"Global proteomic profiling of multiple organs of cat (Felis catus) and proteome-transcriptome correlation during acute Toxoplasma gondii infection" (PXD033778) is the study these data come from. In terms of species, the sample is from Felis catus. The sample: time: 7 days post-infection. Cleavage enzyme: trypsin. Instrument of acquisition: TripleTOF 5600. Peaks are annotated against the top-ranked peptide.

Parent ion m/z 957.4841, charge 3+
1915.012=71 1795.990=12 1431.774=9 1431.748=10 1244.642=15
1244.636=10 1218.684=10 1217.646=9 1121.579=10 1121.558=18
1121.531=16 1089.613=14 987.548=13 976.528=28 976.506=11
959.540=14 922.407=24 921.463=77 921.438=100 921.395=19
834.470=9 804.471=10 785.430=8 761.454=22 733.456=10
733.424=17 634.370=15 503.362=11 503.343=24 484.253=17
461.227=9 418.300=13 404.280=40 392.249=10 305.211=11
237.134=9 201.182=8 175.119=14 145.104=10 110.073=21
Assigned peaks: 175.119 = y1 +R | 921.438 = y9 | 461.227 = y9++ | 1121.558 = y11 +TV | 404.280 = b1 +(+304.21)-V | 503.343 = b2 +V | 761.454 = b6 | 987.548 = b8 +PE | 1244.642 = b10 +QE | 733.456 = a6 | 959.540 = a8 | 305.211 = intact tag
Possible identities:
1) (+304.21)-VVGGSGPEQEASFTVTVPPSAGSSYR (prob. 0.90)
Calculated monoisotopic mass: 2869.4401 Da; Intensity explained: 37%; Cleavages seen: 8 of 25; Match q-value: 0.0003; Source protein: Heparan sulfate proteoglycan 2 (HSPG2, A0ABI8AJX6); Protein positions: 3021-3046; Residues the ladder does not order: G3-G6, P7-E8, Q9-E10, A11-V15, T16-V17, P18-Y25